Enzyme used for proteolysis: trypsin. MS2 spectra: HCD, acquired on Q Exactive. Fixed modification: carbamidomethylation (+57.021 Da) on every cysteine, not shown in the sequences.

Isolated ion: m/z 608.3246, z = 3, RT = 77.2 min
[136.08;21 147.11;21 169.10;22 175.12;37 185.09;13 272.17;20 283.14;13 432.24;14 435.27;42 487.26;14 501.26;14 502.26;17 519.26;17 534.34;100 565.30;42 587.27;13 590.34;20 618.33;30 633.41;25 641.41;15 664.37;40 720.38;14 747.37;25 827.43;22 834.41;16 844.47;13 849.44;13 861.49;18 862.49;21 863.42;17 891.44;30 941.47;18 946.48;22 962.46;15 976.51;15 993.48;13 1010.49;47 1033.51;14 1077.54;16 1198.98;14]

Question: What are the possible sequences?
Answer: RFQSVESGANNVVFIR - 0.99

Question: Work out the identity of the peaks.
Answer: y1 at 175.12 | b3 at 432.24 | y3 at 435.27 | b4-18 at 501.26 | b4 at 519.26 | y4 at 534.34 | b11-17^2+ at 587.27 | a5 at 590.34 | b5 at 618.33 | y5 at 633.41 | b6 at 747.37 | b7 at 834.41 | y7-17 at 844.47 | y7 at 861.49 | b8 at 891.44 | b9 at 962.46

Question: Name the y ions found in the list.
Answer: y1, y3, y4, y5 and y7.

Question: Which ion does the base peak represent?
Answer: Peak m/z 534.34 -> y4: the last 4 residues (VFIR), charge 1+.